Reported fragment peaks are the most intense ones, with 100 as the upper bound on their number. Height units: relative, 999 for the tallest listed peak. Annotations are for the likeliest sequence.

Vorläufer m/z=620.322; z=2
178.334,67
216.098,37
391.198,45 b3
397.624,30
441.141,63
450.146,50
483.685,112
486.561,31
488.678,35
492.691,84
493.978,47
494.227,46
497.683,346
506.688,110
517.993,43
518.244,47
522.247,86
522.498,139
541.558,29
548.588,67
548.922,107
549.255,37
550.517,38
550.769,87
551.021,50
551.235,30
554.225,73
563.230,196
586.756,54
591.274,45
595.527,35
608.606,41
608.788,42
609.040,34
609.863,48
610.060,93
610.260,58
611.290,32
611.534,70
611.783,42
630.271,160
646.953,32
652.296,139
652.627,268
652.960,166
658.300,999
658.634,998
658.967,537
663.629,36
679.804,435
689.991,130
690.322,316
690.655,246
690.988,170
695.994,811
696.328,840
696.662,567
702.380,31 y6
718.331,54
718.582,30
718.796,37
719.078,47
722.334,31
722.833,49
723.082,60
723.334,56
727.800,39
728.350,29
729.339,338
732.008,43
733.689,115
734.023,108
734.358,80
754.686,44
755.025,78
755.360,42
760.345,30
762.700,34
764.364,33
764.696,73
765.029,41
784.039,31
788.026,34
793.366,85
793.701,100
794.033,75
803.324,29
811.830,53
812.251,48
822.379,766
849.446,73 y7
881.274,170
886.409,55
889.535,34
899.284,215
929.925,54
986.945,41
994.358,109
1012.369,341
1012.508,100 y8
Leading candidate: NLYFLQENAK
Chance of being right: 0.90
Alternatives: -
Chemical formula: C57H86N14O17; Calculated mass: 1238.6295 Da; Intensity explained: 2%; Bond coverage: 3 of 9; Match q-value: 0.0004; Measured neutral mass: 1238.629 Da; Order not fixed by the main ion series: N1-L2, L5-K10

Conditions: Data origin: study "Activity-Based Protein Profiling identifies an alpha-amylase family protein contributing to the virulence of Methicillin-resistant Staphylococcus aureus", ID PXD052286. The material is from Staphylococcus aureus. The sample: strain: USA300 JE2; material: cells; medium: tryptic soy agar with 100 mM MgCl2; time: 24 h growth; extract: streptavidin enrichment of probe-labelled proteins. The peptides come from proteins digested with trypsin. Data were collected with CID fragmentation on LTQ Orbitrap.